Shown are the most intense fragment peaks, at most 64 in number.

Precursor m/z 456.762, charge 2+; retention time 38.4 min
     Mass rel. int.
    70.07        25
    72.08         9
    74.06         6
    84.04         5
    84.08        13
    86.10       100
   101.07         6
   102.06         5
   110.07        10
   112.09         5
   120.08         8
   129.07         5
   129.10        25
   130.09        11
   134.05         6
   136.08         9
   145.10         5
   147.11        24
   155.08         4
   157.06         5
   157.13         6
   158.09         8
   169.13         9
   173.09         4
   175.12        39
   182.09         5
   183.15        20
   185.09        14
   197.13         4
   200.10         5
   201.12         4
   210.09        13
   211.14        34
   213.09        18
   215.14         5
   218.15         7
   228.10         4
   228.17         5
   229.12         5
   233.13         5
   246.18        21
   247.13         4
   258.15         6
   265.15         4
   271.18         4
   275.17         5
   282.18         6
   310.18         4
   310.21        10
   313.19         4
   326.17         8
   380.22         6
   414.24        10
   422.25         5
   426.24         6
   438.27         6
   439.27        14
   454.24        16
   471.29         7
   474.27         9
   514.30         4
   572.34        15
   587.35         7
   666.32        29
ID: DPLIAQQK
Certainty: confident
Next best: n/a
Modifications: none; Molecular formula: C40H69N11O13; Calculated monoisotopic mass: 911.5076 Da; Matched intensity: 40%; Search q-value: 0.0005; Taxon: Caenorhabditis elegans; Order not fixed by the main ion series: D1-P2, A5-Q6
Fragment matches:
m/z 70.07: imm(P)
m/z 84.04: imm(Q-17)
m/z 84.08: imm(K-17)
m/z 86.10: imm(L/I)
m/z 101.07: imm(Q)
m/z 129.10: y1-18
m/z 130.09: y1-17
m/z 147.11: y1
m/z 185.09: a2
m/z 213.09: b2
m/z 258.15: y2-17
m/z 275.17: y2
m/z 313.19: internal IAQ
m/z 326.17: b3
m/z 474.27: y4
m/z 587.35: y5

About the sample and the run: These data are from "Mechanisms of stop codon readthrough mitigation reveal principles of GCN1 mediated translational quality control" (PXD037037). Species in the dataset: Caenorhabditis elegans and Homo sapiens. The study examines how metazoan cells clear proteins made by stop codon readthrough into the 3′UTR, involving the BAG6 chaperone complex and the ribosome collision sensor GCN1. Proteomics covers affinity pull-downs (GFP-Trap interactome and mRNA pull-down of a YFP reporter) from C. elegans and samples from human HEK293 cells. For digestion, trypsin was used. Acquired on Q Exactive HF with HCD.